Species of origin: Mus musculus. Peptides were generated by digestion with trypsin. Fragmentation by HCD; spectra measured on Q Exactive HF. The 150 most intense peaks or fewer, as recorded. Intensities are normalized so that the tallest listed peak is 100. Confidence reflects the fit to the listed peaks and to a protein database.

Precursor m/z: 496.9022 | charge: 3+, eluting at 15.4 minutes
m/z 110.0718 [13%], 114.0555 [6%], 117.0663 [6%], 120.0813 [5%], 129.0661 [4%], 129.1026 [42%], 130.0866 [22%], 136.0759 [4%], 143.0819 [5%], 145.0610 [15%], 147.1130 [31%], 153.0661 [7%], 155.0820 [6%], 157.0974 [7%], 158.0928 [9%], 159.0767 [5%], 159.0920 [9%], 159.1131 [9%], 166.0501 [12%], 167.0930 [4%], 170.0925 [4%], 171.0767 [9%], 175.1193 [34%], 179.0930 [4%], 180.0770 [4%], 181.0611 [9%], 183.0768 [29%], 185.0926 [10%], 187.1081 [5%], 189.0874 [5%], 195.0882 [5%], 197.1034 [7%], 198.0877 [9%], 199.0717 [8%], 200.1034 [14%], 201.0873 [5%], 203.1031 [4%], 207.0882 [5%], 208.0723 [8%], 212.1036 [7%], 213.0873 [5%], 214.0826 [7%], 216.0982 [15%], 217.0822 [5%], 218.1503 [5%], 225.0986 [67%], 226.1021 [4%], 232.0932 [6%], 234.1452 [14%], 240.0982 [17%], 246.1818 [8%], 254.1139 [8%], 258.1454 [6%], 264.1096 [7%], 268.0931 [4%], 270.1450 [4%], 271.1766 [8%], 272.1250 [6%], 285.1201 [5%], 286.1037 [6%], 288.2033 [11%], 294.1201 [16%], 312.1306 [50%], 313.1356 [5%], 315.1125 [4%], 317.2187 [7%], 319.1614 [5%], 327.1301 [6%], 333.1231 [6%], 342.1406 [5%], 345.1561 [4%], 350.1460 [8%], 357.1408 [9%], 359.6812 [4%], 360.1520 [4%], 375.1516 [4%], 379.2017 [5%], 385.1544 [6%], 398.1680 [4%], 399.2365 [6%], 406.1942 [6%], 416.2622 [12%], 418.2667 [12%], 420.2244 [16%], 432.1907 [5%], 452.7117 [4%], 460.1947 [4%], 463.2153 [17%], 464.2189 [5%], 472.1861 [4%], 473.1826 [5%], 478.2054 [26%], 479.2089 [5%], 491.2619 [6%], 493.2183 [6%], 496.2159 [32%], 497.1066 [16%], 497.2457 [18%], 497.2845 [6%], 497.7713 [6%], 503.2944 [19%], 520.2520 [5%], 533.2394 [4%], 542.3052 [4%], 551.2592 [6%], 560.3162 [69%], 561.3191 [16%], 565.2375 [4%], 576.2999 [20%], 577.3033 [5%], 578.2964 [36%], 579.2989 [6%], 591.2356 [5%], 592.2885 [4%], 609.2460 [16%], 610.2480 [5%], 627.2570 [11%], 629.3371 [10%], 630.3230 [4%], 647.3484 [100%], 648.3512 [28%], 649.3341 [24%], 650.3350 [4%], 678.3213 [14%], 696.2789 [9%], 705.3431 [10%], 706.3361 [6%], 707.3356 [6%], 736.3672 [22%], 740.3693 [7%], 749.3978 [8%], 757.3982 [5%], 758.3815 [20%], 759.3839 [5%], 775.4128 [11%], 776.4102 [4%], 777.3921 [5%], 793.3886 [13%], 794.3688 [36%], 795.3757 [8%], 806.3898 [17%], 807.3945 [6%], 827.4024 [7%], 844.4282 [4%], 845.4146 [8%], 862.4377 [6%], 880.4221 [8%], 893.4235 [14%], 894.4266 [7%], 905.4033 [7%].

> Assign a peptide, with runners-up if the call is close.
SHSPSMSQSGSQLR [0.99]

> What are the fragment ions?
m/z 647.3484: y6
m/z 560.3162: y5
m/z 225.0986: b2
m/z 312.1306: b3
m/z 175.1193: y1
m/z 648.3512: y6 isotope
m/z 478.2054: b5-H2O
m/z 758.3815: y7-NH3
m/z 503.2944: y4
m/z 561.3191: y5 isotope
m/z 294.1201: b3-H2O
m/z 609.2460: b6-H2O
m/z 216.0982: int SQ
m/z 145.0610: int SG
m/z 110.0718: H immonium
m/z 416.2622: y3
m/z 627.2570: b6
m/z 288.2033: y2
m/z 775.4128: y7
m/z 629.3371: y6-H2O
m/z 185.0926: int SP
m/z 158.0928: y1-NH3
m/z 696.2789: b7-H2O
m/z 198.0877: int SQ-H2O
m/z 254.1139: int SPS-H2O
m/z 845.4146: y8-NH3
m/z 271.1766: y2-NH3
m/z 197.1034: a2
m/z 157.0974: int SP-CO
m/z 214.0826: int SGS-H2O
m/z 862.4377: y8
m/z 117.0663: int SG-CO
m/z 399.2365: y3-NH3
m/z 272.1250: int SPS
m/z 232.0932: int SGS
m/z 759.3839: y7-NH3 isotope
m/z 207.0882: b2-H2O
m/z 610.2480: b6-H2O isotope
m/z 757.3982: y7-H2O
m/z 313.1356: b3 isotope
m/z 479.2089: b5-H2O isotope
m/z 379.2017: y7-H2O++
m/z 226.1021: b2 isotope
m/z 360.1520: int SQSG
m/z 844.4282: y8-H2O
m/z 630.3230: y6-NH3
m/z 542.3052: y5-H2O
m/z 776.4102: y7 isotope
Another precursor seems to contribute: RTFDSAVAK (2+, m/z 497.77): y1 147.1130, y2 218.1503, y3 317.2187, b4 520.2520, b6 678.3213, b7 777.3921